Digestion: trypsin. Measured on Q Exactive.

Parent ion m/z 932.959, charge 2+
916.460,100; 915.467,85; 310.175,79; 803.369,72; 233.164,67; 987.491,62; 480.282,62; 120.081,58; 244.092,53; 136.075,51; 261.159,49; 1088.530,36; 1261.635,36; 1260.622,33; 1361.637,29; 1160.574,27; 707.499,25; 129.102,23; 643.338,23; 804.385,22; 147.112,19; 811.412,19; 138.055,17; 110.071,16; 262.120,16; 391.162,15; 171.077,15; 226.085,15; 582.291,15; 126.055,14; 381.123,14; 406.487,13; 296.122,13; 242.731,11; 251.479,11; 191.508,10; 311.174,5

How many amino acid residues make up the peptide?
The peptide has 16 residues.

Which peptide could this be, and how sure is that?
LFNETTATALC[Carbamidomethyl]YGIYK
Conf.: confident, 99%

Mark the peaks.
mz,ion
147.112,y1
310.175,y2
480.282,y4
643.338,y5
803.369,y6
916.460,y7
987.491,y8
1088.530,y9
1260.622,y11
261.159,b2
129.102,y1-H2O
233.164,a2
244.092,internal NE
381.123,internal C[Carbamidomethyl]YG
391.162,internal FNE
120.081,imm F
136.075,imm Y
1261.635,y11 isotope

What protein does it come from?
Heat shock 70 kDa protein 4 isoform X1 (LOC408706, A0A7M7R918), residues 173 to 188 (shared; other genes: 1).

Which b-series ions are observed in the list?
b2.

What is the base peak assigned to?
m/z 916.460 is labelled y7, which refers to the last 7 residues (LCYGIYK), charge 1+.